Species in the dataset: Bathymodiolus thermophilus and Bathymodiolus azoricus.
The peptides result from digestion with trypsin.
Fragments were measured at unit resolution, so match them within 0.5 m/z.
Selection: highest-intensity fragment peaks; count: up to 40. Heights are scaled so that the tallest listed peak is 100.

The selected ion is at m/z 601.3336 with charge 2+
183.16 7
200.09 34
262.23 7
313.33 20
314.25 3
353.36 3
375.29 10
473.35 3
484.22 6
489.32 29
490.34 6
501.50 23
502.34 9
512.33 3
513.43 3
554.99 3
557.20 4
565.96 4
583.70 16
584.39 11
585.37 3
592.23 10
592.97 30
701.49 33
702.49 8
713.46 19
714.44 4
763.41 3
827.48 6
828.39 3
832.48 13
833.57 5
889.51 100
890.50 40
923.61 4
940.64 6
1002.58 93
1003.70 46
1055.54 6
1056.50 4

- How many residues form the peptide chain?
  The peptide is 11 residues long.

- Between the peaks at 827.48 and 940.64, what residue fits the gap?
  Peak-to-peak difference 113.16; matches leucine or isoleucine (L/I), residue mass 113.08.

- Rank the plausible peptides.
  AQIGMVLNLDK (prob. 0.99)

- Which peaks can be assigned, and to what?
  889.51 (y8); 1002.58 (y9); 1003.70 (y9+i); 890.50 (y8+i); 200.09 (b2); 701.49 (y6); 489.32 (y4); 501.50 (b5 or y9²⁺); 313.33 (b3); 713.46 (b7); 832.48 (y7); 584.39 (y5-H2O); 375.29 (y3); 592.23 (prec-H2O²⁺); 702.49 (y6+i); 262.23 (y2); 183.16 (b2-NH3); 484.22 (b5-NH3); 940.64 (b9); 490.34 (y4+i); 827.48 (b8); 1055.54 (b10); 833.57 (y7+i); 565.96 (y10²⁺); 714.44 (b7+i); 923.61 (b9-NH3); 1056.50 (b10+i); 353.36 (b4-NH3); 828.39 (b8+i); 473.35 (a5)

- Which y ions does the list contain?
  y2, y3, y4, y6, y7, y8, y9 and y10.

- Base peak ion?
  The ion y8 accounts for m/z 889.51: the last 8 residues (GMVLNLDK), charge 1+.